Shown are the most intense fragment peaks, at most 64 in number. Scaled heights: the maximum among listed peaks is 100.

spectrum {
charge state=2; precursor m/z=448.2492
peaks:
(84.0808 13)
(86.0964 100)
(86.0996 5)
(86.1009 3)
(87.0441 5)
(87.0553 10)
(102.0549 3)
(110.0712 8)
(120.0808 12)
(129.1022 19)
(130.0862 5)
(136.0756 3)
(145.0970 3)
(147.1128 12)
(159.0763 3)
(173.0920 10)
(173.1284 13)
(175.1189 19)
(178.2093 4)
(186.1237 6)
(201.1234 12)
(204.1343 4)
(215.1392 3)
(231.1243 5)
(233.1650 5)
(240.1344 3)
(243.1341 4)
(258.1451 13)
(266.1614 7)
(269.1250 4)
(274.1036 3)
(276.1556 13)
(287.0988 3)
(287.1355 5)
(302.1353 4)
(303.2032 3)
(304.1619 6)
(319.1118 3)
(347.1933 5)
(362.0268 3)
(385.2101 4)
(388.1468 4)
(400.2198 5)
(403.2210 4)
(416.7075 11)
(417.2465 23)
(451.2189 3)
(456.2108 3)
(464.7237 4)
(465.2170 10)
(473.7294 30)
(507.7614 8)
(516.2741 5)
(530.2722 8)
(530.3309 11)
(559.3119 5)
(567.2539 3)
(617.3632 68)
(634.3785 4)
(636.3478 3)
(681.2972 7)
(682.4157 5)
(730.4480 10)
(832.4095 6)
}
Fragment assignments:
- 304.1619: b3 +FGV
- 417.2465: b4 +I
- 530.3309: b5 +L
- 617.3632: b6 +S
- 730.4480: b7 +L
- 102.0549: y1-64
- 215.1392: y2-64
- 86.0964: imm. L/I
- 120.0808: imm. F
Peptide call: FGVILSLM(ox), probability 0.90
Modifications: oxidation on M8 | Chemical formula: C42H70N8O11S | Theoretical neutral mass: 894.4885 Da | Matched intensity: 39% | Bond coverage: 5 of 7 | Neutral mass: 894.484 Da

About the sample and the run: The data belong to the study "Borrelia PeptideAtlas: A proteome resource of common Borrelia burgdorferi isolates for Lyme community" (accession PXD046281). Species sampled: Borreliella burgdorferi. Sample conditions: run type: fraction series; strain: B31-5A4; extract: total proteome, high pH reversed-phase fractionation; fraction: fraction 13.